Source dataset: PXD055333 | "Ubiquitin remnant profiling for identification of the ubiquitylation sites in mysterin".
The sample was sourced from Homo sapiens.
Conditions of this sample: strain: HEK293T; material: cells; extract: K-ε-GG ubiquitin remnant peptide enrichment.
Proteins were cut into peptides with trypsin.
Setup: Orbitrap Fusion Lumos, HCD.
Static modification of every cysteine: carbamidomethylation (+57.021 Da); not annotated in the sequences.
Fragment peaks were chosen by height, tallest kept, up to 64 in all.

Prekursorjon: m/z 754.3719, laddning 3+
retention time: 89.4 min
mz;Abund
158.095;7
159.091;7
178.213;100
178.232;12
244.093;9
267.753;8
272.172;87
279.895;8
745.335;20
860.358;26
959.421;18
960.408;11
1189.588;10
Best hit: K(gg)LTWFVNEGLVDGWDDPR
Confidence: probable, 90%
Modifications: a diglycine remnant of ubiquitin on K1
Chemical formula: C103H149N27O31
Monoisotopic mass: 2260.0913 Da
Precursor error: +1.1 ppm
Matched intensity: 57%
Protein: Bifunctional glutamate/proline--tRNA ligase (EPRS1, P07814)
Position in protein: 437-454
Observed mass: 2260.094 Da
Peak annotations: 272.172 -> y2; 860.358 -> y7; 745.335 -> y6; 959.421 -> y8; 1189.588 -> b9; 244.093 -> NE internal; 159.091 -> Imm-W; 158.095 -> y1-NH3